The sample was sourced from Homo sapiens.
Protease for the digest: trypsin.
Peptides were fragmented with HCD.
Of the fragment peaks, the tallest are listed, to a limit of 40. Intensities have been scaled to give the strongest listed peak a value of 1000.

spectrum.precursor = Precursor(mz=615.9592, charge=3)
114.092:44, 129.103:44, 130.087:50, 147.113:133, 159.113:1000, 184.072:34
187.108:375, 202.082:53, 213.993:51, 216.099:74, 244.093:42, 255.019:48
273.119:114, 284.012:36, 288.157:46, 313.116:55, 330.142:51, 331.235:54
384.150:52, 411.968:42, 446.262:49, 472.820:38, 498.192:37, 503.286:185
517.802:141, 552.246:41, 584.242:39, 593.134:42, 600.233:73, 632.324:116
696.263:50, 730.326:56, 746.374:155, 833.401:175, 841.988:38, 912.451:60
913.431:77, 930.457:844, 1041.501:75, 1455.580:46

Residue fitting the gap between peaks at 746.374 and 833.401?
The gap amounts to 87.027; the matching residue is serine (S) at residue mass 87.032.

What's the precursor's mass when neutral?
1844.856 Da, where the mass equals 3 times (m/z − 1.00728).

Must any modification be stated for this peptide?
No, none to report.

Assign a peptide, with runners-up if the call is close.
1. SVTNGQSNQPSNEGDAIK, 99%

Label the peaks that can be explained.
129.103  y1-H2O
130.087  y1-NH3
147.113  y1
159.113  a2
184.072  internal SN-H2O
187.108  b2
202.082  internal SN
216.099  internal TN
244.093  internal NE
273.119  internal TNG
288.157  b3
330.142  internal QSN
331.235  y3
446.262  y4
503.286  y5
632.324  y6
746.374  y7
833.401  y8
912.451  y9-H2O
913.431  y9-NH3
930.457  y9

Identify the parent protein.
Kinesin-like protein KIF15 (KIF15, Q9NS87), residues 11 to 28.

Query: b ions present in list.
b2 and b3.